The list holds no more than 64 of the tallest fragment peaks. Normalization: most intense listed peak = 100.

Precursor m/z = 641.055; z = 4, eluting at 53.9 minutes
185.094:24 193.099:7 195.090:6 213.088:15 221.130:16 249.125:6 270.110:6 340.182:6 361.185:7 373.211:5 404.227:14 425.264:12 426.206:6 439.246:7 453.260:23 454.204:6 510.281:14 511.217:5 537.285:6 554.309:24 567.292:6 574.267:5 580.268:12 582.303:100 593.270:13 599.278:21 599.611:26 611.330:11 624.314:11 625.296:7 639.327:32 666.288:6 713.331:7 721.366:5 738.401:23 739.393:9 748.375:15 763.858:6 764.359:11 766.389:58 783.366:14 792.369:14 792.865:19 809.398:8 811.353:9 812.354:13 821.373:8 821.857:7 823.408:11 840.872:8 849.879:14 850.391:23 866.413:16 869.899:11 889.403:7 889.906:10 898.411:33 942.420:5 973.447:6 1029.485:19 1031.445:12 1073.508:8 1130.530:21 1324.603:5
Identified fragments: none
First choice: no confident match
Neutral mass: 2560.191 Da

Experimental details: The origin of the sample is Mus musculus. Conditions of this sample: strain: AML12; material: extracellular vesicles from hepatocyte conditioned medium; genotype: wild type; medium: serum-free medium; time: 48 h conditioning; extract: ultracentrifugation EV pellet. Protein digestion was performed with trypsin. The instrument in this experiment was Q Exactive.